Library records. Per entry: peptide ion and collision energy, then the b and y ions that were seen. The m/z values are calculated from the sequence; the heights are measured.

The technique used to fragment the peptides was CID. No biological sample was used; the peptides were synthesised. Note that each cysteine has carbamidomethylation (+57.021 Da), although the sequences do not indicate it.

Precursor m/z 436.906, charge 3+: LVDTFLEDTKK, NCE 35
147.113 / 1 (y1),
188.631 / 1 (y3++),
213.160 / 5 (b2),
246.145 / 1 (y4++),
275.208 / 1 (y2),
310.666 / 1 (y5++),
328.187 / 1 (b3),
367.208 / 1 (y6++),
376.255 / 1 (y3),
429.234 / 1 (b4),
440.742 / 1 (y7++),
491.266 / 5 (y8++),
491.282 / 5 (y4),
548.780 / 100 (y9++),
576.303 / 1 (b5),
581.803 / 1 (b10++),
598.314 / 19 (y10++),
620.325 / 2 (y5),
689.387 / 1 (b6),
733.409 / 1 (y6),
818.429 / 1 (b7),
880.477 / 1 (y7),
933.456 / 1 (b8),
981.525 / 1 (y8),
1034.504 / 1 (b9)

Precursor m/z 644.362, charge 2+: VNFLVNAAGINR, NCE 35
214.119 / 7 (b2),
289.162 / 22 (y2),
301.174 / 2 (y6++),
358.196 / 3 (y7++),
361.187 / 22 (b3),
402.246 / 10 (y3),
459.267 / 69 (y4),
464.272 / 3 (y9++),
474.271 / 31 (b4),
530.305 / 59 (y5),
537.806 / 32 (y10++),
573.340 / 64 (b5),
594.828 / 17 (y11++),
601.342 / 48 (y6),
687.382 / 10 (b6),
715.385 / 100 (y7),
758.420 / 17 (b7),
814.453 / 58 (y8),
829.457 / 31 (b8),
886.478 / 7 (b9),
927.537 / 25 (y9),
999.562 / 19 (b10),
1074.605 / 24 (y10),
1113.605 / 9 (b11),
1188.648 / 2 (y11)

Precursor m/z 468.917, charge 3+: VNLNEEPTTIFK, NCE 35
147.113 / 4 (y1),
204.136 / 1 (y3++),
214.119 / 17 (b2),
294.181 / 15 (y2),
305.184 / 2 (y5++),
327.203 / 35 (b3),
353.710 / 75 (y6++),
418.232 / 37 (y7++),
441.246 / 50 (b4),
482.753 / 6 (y8++),
508.313 / 21 (y4),
539.774 / 8 (y9++),
570.288 / 49 (b5),
596.316 / 29 (y10++),
609.361 / 17 (y5),
653.338 / 27 (y11++),
699.331 / 100 (b6),
706.413 / 69 (y6),
796.384 / 1 (b7),
835.456 / 3 (y7),
1191.626 / 1 (y10)

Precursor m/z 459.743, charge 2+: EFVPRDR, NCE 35
175.119 / 38 (y1),
272.154 / 33 (y4++),
277.118 / 22 (b2),
290.146 / 5 (y2),
315.174 / 1 (b5++),
321.688 / 15 (y5++),
372.687 / 1 (b6++),
376.187 / 3 (b3),
395.222 / 100 (y6++),
446.247 / 1 (y3),
543.300 / 24 (y4),
629.341 / 3 (b5),
642.368 / 5 (y5),
744.367 / 69 (b6),
789.437 / 1 (y6)

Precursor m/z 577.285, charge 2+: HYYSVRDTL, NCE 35
233.150 / 1 (y2),
276.116 / 1 (b4++),
301.130 / 48 (b2),
302.177 / 5 (y5++),
325.650 / 1 (b5++),
348.177 / 1 (y3),
403.701 / 3 (b6++),
427.224 / 1 (y7++),
461.214 / 12 (b7++),
464.193 / 5 (b3),
504.278 / 3 (y4),
508.756 / 1 (y8++),
511.738 / 10 (b8++),
551.225 / 1 (b4),
603.346 / 3 (y5),
650.293 / 1 (b5),
690.378 / 20 (y6),
806.394 / 1 (b6),
853.441 / 100 (y7),
921.421 / 1 (b7),
1016.505 / 31 (y8),
1022.469 / 1 (b8)